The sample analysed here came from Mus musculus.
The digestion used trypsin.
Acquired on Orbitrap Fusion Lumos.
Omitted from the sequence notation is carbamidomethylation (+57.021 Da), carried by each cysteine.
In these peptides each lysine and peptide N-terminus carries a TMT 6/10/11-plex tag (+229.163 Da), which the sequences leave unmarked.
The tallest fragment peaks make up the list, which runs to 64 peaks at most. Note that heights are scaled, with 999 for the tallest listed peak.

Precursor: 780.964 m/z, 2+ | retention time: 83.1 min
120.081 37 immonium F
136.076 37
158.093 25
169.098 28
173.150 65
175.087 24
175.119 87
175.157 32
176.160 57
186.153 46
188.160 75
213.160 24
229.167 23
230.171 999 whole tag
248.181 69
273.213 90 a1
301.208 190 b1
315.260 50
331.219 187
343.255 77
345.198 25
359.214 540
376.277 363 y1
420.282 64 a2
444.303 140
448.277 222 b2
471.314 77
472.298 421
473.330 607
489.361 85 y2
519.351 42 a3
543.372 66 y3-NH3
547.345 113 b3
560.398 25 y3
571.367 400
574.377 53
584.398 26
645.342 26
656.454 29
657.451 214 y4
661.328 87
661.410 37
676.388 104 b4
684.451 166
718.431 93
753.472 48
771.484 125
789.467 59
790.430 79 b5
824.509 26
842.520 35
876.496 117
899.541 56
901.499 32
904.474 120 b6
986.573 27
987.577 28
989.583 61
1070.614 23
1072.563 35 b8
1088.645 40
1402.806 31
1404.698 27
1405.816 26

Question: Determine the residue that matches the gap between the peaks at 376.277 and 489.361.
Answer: The two peaks differ by 113.084; this matches leucine or isoleucine (L/I), residue mass 113.084.

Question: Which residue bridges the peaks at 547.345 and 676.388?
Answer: gap=129.043; residue=glutamate (E); residue mass=129.043

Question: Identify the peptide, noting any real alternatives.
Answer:
1. AFVENNPAIK (confidence 0.99)
Apparently also in the isolation window: EIVLSAGSTPK (2+), giving b2 472.298, y2 473.330, b3 571.367, y3 574.377, y4 661.410, b4 684.451, y5 718.431, b5 771.484, y6 789.467, b6 842.520, y7 876.496, b7 899.541, b8 986.573, y8 989.583